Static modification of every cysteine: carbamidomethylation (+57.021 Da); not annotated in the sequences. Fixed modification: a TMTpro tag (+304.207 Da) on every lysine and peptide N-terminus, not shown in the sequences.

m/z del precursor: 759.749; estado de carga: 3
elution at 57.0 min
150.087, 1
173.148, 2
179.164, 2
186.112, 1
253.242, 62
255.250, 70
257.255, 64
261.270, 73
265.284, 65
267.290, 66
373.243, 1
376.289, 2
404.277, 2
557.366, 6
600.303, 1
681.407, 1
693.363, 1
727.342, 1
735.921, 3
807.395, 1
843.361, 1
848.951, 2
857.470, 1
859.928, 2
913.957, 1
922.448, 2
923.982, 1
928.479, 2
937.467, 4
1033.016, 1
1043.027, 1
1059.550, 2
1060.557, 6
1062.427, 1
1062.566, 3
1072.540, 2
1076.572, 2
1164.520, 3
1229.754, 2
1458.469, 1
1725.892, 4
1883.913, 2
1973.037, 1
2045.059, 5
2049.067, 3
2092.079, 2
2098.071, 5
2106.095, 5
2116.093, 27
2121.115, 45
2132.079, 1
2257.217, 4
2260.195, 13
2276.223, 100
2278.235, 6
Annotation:
- y3, 681.407
- y4(2+), 557.366
- y7(2+), 735.921
- y9(2+), 857.470
- y10(2+), 937.467
- b1, 404.277
- b3, 693.363
- b4, 807.395
- b7, 1164.520
- b9, 1725.892
- b10(2+), 913.957
- y9-NH3(2+), 848.951
- y10-H2O(2+), 928.479
- a1, 376.289
Putative peptide: VCENNQDKETK
Estimated confidence: fairly high
Stretches of unproven order: N5-D7

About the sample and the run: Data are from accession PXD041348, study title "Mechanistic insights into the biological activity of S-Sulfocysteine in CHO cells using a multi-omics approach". The sample was prepared from Cricetulus griseus. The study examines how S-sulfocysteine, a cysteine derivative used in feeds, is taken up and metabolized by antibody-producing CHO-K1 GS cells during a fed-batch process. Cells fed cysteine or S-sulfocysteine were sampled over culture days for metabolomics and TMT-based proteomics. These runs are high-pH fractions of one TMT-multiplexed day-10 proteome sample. Sample conditions: run type: fraction series; strain: CHO-K1 GS; material: cells; extract: tryptic peptides, high pH reversed-phase fraction; fraction: fraction 2. Proteins were proteolysed with trypsin. MS instrument: timsTOF Pro.